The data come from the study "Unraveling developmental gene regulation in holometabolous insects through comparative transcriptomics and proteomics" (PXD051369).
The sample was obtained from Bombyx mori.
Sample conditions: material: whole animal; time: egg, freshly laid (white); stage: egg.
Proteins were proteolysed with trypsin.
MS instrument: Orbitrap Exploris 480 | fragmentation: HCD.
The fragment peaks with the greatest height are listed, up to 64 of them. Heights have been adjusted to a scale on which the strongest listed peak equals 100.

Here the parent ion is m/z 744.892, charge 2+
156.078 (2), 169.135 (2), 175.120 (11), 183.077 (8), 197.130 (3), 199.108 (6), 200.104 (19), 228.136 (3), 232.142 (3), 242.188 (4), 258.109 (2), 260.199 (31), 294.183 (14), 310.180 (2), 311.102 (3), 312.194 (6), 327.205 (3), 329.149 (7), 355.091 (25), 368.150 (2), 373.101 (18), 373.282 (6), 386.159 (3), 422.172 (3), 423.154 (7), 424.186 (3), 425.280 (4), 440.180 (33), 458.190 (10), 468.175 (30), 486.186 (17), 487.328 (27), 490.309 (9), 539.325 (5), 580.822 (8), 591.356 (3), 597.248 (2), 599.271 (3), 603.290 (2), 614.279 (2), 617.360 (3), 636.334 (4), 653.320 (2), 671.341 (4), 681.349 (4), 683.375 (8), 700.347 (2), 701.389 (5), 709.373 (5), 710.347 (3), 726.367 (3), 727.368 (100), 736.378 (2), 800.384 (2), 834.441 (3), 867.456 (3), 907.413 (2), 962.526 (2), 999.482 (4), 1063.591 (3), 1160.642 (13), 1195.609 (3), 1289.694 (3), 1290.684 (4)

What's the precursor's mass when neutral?
1487.769 Da, from (m/z − 1.00728) × 2.

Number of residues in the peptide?
It has 13 residues.

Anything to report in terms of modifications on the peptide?
No, none.

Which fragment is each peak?
294.18 = y2 +FK, 490.31 = y4 +PV, 591.36 = y5 +T, 834.44 = y7 +NE, 962.53 = y8 +K, 1063.59 = y9 +T, 1160.64 = y10 +P, 580.82 = y10²⁺, 1289.69 = y11 +E, 709.37 = y12²⁺ +Q, 200.10 = b2 +AQ, 329.15 = b3 +E, 999.48 = b9, 1195.61 = b11 +PV, 636.33 = y11-H2O²⁺, 183.08 = b2-NH3, 736.38 = prec-NH3²⁺, 327.21 = int PTK, 671.34 = int PTKNET

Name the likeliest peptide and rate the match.
AQEPTKNETPVFK, 99%

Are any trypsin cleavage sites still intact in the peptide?
The missed-cleavage count is 1, with no cut after K6.

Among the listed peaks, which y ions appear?
y2, y4, y5, y7, y8, y9, y10, y11 and y12.

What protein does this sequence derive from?
Immulectin (692630, Q7Z1E5), residues 237 to 249.

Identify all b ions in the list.
b2, b3, b9 and b11.